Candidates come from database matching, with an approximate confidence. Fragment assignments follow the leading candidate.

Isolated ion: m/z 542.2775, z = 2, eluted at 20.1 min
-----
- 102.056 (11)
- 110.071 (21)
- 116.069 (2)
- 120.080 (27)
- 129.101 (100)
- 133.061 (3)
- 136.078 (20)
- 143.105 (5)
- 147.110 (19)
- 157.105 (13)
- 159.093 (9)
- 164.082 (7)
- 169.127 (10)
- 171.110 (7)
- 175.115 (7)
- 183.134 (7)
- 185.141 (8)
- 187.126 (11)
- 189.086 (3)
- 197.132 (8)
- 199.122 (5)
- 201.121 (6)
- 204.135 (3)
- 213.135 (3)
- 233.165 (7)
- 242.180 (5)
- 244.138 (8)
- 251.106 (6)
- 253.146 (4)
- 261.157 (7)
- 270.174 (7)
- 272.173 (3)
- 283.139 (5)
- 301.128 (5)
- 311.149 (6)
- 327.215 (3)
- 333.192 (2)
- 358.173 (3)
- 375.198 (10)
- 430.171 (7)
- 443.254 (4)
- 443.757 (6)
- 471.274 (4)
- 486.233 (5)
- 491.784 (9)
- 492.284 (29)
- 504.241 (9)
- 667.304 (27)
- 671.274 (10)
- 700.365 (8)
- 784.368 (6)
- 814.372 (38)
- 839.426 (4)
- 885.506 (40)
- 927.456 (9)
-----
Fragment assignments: 102.056 imm(E) | 120.080 imm(F) | 129.101 a2 | 136.078 imm(Y) | 204.135 y2 | 261.157 y3 | 358.173 y4-NH3 | 375.198 y4 | 486.233 y5-H2O | 504.241 y5 | 667.304 y6 | 814.372 y7 | 927.456 y8
Possible identities:
#1 GVIFYENGGK | 99%
Modified residues: none; Monoisotopic mass: 1082.5397 Da; Explained intensity: 44%; Bonds covered: 7 of 9; Neutral mass: 1082.540 Da

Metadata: Digestion: trypsin.